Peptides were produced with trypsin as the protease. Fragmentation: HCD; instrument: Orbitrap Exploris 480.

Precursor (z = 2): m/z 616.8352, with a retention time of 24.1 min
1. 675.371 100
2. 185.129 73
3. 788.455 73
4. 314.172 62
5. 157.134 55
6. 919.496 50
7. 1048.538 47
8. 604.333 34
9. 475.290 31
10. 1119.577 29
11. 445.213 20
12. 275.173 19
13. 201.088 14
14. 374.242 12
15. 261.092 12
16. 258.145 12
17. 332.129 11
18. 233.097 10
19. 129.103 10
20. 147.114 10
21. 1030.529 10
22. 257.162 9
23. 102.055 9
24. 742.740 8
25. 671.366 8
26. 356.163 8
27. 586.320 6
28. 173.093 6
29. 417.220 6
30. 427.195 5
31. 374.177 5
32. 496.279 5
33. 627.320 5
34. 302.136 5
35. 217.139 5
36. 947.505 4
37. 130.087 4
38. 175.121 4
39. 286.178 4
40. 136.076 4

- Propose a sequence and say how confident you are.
  1. LAEMLAETVQK	0.99

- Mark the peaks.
  - 102.055: immonium E
- 129.103: y1-H2O
- 130.087: y1-NH3
- 147.114: y1
- 157.134: a2
- 173.093: internal AE-CO
- 185.129: b2
- 201.088: internal AE
- 233.097: internal EM-CO
- 257.162: y2-H2O
- 258.145: y2-NH3
- 261.092: internal EM
- 275.173: y2
- 286.178: a3
- 302.136: internal AET
- 314.172: b3
- 332.129: internal AEM
- 356.163: internal EML-H2O
- 374.177: internal EML
- 374.242: y3
- 417.220: a4
- 445.213: b4
- 475.290: y4
- 586.320: y5-H2O
- 604.333: y5
- 675.371: y6
- 788.455: y7
- 919.496: y8
- 1030.529: y9-H2O
- 1048.538: y9
- 1119.577: y10

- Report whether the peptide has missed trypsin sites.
  No site was missed.

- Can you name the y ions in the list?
  y1, y2, y3, y4, y5, y6, y7, y8, y9 and y10.